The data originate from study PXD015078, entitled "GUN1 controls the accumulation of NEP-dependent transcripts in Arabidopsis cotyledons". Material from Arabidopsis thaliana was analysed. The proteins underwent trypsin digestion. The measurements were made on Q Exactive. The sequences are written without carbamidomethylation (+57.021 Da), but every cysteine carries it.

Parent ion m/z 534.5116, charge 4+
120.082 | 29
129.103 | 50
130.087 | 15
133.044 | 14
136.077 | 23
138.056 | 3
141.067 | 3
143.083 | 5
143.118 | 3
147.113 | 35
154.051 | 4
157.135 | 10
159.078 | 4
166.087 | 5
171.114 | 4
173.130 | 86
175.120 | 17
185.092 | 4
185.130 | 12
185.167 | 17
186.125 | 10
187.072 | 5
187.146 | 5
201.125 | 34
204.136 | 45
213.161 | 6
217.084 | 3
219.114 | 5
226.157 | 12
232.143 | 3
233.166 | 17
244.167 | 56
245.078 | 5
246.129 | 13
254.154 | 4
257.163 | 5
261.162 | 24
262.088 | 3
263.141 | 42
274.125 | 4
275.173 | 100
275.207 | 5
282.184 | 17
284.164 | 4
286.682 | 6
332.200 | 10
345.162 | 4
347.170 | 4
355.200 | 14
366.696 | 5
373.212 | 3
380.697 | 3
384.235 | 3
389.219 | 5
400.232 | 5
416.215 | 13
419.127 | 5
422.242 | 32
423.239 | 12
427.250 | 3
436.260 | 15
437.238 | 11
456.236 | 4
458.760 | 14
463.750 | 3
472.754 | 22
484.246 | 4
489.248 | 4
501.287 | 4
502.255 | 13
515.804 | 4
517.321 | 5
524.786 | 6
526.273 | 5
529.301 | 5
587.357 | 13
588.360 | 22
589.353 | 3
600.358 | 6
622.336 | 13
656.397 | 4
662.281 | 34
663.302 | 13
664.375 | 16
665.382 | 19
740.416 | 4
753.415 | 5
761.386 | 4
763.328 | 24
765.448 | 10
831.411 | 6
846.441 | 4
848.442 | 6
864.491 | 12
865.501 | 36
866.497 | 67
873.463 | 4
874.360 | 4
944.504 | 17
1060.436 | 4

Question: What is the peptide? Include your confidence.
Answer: {"RKDTVCIALADETCEEPK": "99%"}

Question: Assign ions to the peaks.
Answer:
| m/z | ion |
|---|---|
| 147.113 | y1 +K |
| 244.167 | y2 +P |
| 373.212 | y3 +E |
| 502.255 | y4 +E |
| 662.281 | y5 +C |
| 763.328 | y6 +T |
| 400.232 | b3 +RKD |
| 501.287 | b4 +T |
| 600.358 | b5 +V |
| 380.697 | b6 2+ +C |
| 873.463 | b7 +I |
| 437.238 | b7 2+ |
| 944.504 | b8 +A |
| 472.754 | b8 2+ |
| 529.301 | b9 2+ +L |
| 622.336 | b11 2+ +AD |
| 129.103 | y1-H2O |
| 130.087 | y1-NH3 |
| 226.157 | y2-H2O |
| 355.200 | y3-H2O |
| 874.360 | y7-H2O |
| 1060.436 | y9-H2O |
| 484.246 | b4-NH3 |
| 463.750 | b8-H2O 2+ |
| 345.162 | int(CIA) |
| 419.127 | int(CEE) |
| 133.044 | Imm-C(cam) |

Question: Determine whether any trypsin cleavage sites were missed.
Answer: Cleavage was missed after R1 and K2, for a total of 2.

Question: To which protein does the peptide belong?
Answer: Cell division control protein 48 homolog A (CDC48A, P54609), residues 68 to 85 (not unique: other genes encoding it, 6).

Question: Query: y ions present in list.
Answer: y1, y2, y3, y4, y5 and y6.